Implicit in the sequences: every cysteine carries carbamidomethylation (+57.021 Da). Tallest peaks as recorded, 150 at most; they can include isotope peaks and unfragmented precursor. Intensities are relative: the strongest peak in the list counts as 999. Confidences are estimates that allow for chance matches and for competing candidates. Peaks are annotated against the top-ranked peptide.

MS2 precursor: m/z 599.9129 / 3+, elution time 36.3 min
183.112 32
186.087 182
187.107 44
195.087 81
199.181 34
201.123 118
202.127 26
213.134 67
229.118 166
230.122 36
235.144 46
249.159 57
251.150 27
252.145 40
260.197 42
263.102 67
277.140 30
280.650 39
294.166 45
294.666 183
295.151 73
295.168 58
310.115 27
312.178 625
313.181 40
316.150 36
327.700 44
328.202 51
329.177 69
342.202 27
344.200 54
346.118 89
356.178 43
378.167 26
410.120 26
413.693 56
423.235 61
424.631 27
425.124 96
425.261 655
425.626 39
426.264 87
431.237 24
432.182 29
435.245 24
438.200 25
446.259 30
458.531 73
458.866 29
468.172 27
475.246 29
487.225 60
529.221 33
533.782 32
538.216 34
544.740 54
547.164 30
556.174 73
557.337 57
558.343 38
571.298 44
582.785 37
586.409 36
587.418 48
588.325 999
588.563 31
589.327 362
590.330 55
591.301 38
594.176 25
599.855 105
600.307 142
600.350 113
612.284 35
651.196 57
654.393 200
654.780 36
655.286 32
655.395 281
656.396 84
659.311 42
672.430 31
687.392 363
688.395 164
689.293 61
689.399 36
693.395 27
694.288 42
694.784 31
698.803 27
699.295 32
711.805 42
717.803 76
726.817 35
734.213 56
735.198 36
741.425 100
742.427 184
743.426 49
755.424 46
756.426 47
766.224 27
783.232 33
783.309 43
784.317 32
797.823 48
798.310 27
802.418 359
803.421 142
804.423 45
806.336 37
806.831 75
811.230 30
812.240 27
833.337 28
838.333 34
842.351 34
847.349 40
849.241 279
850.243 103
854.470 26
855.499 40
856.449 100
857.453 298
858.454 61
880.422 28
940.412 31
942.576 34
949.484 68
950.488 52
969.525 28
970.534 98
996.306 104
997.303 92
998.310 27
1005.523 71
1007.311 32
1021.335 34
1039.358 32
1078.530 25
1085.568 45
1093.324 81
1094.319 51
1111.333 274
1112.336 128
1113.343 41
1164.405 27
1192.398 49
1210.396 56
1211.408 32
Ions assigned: 312.178 y_2, 425.261 y_3, 213.134 y_3(2+), 588.325 y_4, 294.666 y_4(2+), 687.392 y_5, 344.200 y_5(2+), 802.418 y_6, 949.484 y_7, 475.246 y_7(2+), 544.740 y_8(2+), 654.780 y_10(2+), 806.831 y_13(2+), 538.216 y_13(3+), 186.087 b_2, 346.118 b_3, 849.241 b_8, 996.306 b_9, 1111.333 b_10, 1210.396 b_11, 294.166 y_2-H2O, 295.151 y_2-NH3, 571.298 y_4-NH3, 689.293 y_11-H2O(2+), 717.803 y_12-H2O(2+), 797.823 y_13-H2O(2+), 798.310 y_13-NH3(2+), 833.337 y_14-H2O(2+), 1093.324 b_10-H2O, 1192.398 b_11-H2O, 251.150 internal IH, 263.102 internal FD, 378.167 internal DVY, 295.168 y_4(2+) 13C, 313.181 y_2 13C, 426.264 y_3 13C, 589.327 y_4 13C, 590.330 y_4 13C2, 655.286 y_10(2+) 13C, 688.395 y_5 13C, 689.399 y_5 13C2, 803.421 y_6 13C, 804.423 y_6 13C2, 850.243 b_8 13C, 950.488 y_7 13C, 997.303 b_9 13C, 998.310 b_9 13C2, 1094.319 b_10-H2O 13C, 1112.336 b_10 13C, 1113.343 b_10 13C2, 1211.408 b_11 13C
Best hit: NACGSGYDFDVYIHR + an aluminium ion in place of three protons (+23.958 Da) (site open) - fairly confident, 90%
Source protein: NADH dehydrogenase [ubiquinone] flavoprotein 1, mitochondrial (CTHT_0040970, G0SA46)
Residues: 211-225
Organism: Chaetomium thermophilum
Precursor neutral mass: 1796.717 Da

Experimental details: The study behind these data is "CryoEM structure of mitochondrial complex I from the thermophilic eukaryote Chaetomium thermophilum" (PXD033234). Taxonomy: Thermochaetoides thermophila. Sample details: material: purified mitochondrial complex I. The enzyme used for digestion was trypsin. Acquired on Orbitrap Fusion Lumos with HCD.